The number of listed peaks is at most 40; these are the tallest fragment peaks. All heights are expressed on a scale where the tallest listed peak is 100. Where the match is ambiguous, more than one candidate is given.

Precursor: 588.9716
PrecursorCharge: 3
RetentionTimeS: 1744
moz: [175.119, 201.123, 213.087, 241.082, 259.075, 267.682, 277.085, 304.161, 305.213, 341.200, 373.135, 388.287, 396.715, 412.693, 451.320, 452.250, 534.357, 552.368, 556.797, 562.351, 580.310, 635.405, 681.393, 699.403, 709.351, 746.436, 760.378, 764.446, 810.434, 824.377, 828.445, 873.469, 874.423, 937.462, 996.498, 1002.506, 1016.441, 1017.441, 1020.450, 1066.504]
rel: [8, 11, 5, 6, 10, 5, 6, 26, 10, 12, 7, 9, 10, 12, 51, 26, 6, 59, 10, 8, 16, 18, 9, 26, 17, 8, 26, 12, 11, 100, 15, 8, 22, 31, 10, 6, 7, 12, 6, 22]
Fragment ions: b4 at 824.377; y2 at 552.368; y1 at 451.320; b5 at 937.462; y3 at 699.403; b1 at 452.250; b4-CH4SO at 760.378; b6 at 1066.504; y3-CH4SO at 635.405; b3 at 709.351; b2 at 580.310; y4 at 828.445; y4-CH4SO at 764.446; y3-H2O²⁺ at 341.200; y4-H2O at 810.434; internal EM[Oxidation]-H2O at 259.075; intact tag at 305.213; y3-H2O at 681.393; b5-CH4SO at 873.469; internal QED at 373.135; internal EM[Oxidation] at 277.085; y2-H2O at 534.357; b6-CH4SO at 1002.506; y2-H2O²⁺ at 267.682
Proposed peptide: [TMTpro]-M[Oxidation]QEDIEM[Oxidation]TK[TMTpro] [secure, 99%]
Modifications: a TMTpro tag on the N-terminus, oxidation on M1, oxidation on M7 and a TMTpro tag on K9
Formula: C61[13C]14H127N13[15N]4O26S2
Monoisotopic mass: 1763.8931 Da
Cleavages seen: 8 of 8
Observed mass: 1763.893 Da

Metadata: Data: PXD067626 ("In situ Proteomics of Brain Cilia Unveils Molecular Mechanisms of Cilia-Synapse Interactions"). The sample comes from Mus musculus. Sample details: extract: streptavidin-enriched biotinylated proteins; fraction: fraction 2. Proteins were subjected to digestion with trypsin. Precursors were fragmented using HCD.